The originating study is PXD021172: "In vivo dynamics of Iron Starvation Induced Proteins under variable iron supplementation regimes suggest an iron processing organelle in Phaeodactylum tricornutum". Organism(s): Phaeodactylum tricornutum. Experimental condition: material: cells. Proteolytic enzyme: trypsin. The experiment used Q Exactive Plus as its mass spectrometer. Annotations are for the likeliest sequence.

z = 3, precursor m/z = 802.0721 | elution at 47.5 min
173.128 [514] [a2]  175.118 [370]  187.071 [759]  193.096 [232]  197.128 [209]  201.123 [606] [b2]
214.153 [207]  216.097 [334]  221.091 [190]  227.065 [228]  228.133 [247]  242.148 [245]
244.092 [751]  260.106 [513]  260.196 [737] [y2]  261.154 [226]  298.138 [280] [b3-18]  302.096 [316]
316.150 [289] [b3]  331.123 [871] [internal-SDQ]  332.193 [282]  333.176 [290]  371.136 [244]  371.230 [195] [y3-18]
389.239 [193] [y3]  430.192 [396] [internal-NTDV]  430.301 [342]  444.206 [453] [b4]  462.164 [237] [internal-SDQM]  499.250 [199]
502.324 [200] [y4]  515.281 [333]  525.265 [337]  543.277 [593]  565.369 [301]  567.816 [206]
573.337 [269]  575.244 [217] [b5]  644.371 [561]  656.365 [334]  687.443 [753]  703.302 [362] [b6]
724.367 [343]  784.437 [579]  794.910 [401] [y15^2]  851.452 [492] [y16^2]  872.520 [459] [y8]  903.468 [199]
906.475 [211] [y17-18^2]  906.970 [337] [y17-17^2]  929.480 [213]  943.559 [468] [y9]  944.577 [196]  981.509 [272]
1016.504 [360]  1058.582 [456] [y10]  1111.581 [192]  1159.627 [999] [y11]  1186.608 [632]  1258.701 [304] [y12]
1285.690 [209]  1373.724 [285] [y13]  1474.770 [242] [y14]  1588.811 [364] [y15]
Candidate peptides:
1. ISDQMQINTDVTDAAGNKIEIK 99%
Calculated monoisotopic mass: 2403.1952 Da
Error: -0.3 ppm
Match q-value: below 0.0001
Source protein: ABC transporter domain-containing protein (PHATRDRAFT_27838, B7G0T6)
Residues: 977-998
Protein's organism: Phaeodactylum tricornutum
Neutral mass: 2403.194 Da
Order not shown by the fragments: I1-S2, A15-K18, I21-K22